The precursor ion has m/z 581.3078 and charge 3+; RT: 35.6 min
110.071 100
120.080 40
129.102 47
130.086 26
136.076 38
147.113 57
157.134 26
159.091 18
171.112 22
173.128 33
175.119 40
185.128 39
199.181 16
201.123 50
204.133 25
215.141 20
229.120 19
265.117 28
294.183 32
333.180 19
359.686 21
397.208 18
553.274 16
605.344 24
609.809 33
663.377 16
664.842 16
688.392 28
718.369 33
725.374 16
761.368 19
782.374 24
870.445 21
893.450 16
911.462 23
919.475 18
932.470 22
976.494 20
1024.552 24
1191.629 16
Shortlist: {"LGSGVHSSSVLHGMVFK": "99%"}
Elemental formula: C77H124N22O22S | Precursor mass error: +2.0 ppm | Intensity explained: 45% | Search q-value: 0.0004 | Residues the ladder does not order: L1-G2, S3-V5, S7-V10, H12-G13, M14-V15
Identified fragments:
110.071 → imm. H
120.080 → imm. F
129.102 → y1-18
130.086 → y1-17
147.113 → y1
171.112 → b2
294.183 → y2
359.686 → y6^2+
609.809 → b13^2+
664.842 → y12^2+
718.369 → y6
893.450 → b10-18
911.462 → b10
1024.552 → b11
1191.629 → y11

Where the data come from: The sample was prepared from Bos taurus. The sample: strain: Holstein; material: rumen epithelium. Proteins were cut into peptides with trypsin. Instrument and fragmentation method: Q Exactive HF, HCD.